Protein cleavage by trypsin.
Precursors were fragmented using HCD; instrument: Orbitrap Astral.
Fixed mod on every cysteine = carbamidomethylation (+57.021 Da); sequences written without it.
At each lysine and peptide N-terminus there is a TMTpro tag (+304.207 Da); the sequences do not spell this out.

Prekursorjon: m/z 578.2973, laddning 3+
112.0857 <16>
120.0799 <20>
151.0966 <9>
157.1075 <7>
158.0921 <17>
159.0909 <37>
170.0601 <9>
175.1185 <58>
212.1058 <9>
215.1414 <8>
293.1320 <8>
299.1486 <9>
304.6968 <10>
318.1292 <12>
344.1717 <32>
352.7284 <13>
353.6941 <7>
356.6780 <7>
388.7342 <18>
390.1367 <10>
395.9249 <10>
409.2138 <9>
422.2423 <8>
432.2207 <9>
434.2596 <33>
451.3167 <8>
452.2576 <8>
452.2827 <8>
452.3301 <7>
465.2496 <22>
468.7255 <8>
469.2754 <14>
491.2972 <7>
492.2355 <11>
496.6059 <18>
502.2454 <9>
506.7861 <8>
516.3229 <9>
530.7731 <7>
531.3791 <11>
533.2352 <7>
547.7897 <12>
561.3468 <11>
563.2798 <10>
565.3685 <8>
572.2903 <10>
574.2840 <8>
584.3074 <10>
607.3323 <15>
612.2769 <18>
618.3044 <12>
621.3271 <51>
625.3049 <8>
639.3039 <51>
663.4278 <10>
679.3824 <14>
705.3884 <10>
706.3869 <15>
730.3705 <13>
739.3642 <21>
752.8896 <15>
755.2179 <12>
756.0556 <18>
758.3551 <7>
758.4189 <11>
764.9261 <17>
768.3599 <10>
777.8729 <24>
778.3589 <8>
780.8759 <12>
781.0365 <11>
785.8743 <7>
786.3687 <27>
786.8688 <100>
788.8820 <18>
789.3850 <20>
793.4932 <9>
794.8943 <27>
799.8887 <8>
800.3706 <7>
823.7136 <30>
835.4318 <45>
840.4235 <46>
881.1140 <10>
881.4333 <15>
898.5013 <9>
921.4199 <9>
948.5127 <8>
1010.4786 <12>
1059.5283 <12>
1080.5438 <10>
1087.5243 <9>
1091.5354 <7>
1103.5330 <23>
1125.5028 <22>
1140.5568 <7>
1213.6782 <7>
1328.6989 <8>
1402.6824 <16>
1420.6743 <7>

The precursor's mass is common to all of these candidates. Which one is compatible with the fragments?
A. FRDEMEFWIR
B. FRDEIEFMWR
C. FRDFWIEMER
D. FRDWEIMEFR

Best fit: B
Matched fragment ions of the b and y series: 6 for A, 11 for B, 5 for C and 5 for D.

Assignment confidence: 99%
Fragment ions: 112.09 -> imm R-NH3; 120.08 -> imm F; 157.11 -> y1-H2O; 158.09 -> y1-NH3; 159.09 -> imm W; 175.12 -> y1; 304.70 -> b2²⁺; 344.17 -> y2-NH3; 353.69 -> b3-NH3²⁺; 432.22 -> y6-H2O²⁺; 452.28 -> b1; 492.24 -> y3; 547.79 -> b6²⁺; 572.29 -> parent-H2O³⁺; 621.33 -> b7²⁺; 639.30 -> y4; 705.39 -> b3-H2O; 706.39 -> b3-NH3; 768.36 -> y5; 835.43 -> b4-NH3; 881.43 -> y6; 948.51 -> b5-NH3; 1010.48 -> y7; 1125.50 -> y8